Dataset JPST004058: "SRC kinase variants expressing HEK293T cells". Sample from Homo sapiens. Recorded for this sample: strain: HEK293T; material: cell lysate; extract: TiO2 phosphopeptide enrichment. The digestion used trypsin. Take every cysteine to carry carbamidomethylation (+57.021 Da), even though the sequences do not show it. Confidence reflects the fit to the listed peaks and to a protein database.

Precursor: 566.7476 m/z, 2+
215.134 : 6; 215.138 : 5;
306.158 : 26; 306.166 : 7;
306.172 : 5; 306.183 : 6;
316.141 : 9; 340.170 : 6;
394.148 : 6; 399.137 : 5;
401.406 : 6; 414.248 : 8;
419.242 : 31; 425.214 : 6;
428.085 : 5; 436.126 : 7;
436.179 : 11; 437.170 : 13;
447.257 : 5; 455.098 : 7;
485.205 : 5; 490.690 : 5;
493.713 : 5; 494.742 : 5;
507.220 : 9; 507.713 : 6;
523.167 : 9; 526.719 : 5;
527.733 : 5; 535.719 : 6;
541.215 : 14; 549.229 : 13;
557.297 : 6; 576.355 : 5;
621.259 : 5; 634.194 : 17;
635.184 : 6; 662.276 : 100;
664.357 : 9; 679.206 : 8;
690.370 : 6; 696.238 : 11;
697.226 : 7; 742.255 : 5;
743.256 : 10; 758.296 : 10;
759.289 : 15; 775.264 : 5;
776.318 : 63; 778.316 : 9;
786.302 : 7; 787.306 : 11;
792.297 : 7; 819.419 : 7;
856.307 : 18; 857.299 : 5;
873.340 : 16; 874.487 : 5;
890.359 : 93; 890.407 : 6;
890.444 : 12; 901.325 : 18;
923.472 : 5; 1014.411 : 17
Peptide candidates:
1. ELNNY[Phospho]IMR	99%
Molecular formula: C45H74N13O17PS | Calculated mass: 1131.4784 Da | Error: +2.0 ppm | Share of listed intensity explained: 49% | Bond coverage: 5 of 7 | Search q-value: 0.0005 | Species: Homo sapiens | Precursor neutral mass: 1131.481 Da | Residues whose order the peaks leave open: E1-L2, M7-R8
Peaks accounted for: 662.276 y4+, 890.359 y6+, 776.318 y5+, 419.242 y3+, 306.158 y2+, 873.340 y6-NH3+, 759.289 y5-NH3+, 437.170 y6-NH3++, 696.238 b5-H2O+, 697.226 b5-NH3+, 215.138 a2+, 493.713 y7-NH3++